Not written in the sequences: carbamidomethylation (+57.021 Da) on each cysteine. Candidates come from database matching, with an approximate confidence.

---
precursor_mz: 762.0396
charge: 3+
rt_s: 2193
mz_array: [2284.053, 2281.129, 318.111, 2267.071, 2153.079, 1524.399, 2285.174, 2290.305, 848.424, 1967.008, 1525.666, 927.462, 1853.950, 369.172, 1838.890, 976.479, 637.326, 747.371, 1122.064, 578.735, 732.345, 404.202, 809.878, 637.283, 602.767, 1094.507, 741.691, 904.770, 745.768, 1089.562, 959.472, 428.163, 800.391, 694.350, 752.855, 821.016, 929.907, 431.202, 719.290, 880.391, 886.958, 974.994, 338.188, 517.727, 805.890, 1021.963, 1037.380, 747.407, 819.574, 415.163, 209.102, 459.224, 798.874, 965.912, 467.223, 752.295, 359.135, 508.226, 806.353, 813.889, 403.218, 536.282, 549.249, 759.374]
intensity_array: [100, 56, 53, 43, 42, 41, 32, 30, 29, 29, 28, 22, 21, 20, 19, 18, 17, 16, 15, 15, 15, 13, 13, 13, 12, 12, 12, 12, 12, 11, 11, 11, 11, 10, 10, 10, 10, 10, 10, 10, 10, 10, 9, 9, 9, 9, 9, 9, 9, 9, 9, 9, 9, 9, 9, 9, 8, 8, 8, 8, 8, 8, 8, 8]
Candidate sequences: {"MDAISLHYYTIQTGDWNKK": "good, 90%"}
PTMs: none; Error: -1.1 ppm; Share of listed intensity explained: 28%; Bond coverage: 8 of 18; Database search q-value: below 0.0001; Taxon: Caulobacter vibrioides; Order taken from the database: D2-A3, S5-Y9, G14-K19
Marked peaks: b3 = 318.111 | internal GDW = 359.135 | b4 = 431.202 | y9-H2O++ = 536.282 | y6 = 747.371 | y7 = 848.424 | y15++ = 927.462 | y8-NH3 = 959.472 | y16-H2O++ = 974.994 | y8 = 976.479 | y9 = 1089.562 | b9 = 1094.507 | y15 = 1853.950 | y16 = 1967.008 | y18 = 2153.079

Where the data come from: The analysed material came from Caulobacter vibrioides NA1000. The sample: strain: NA1000; material: whole cells. The digest was prepared with trypsin. Spectrometer: timsTOF Pro.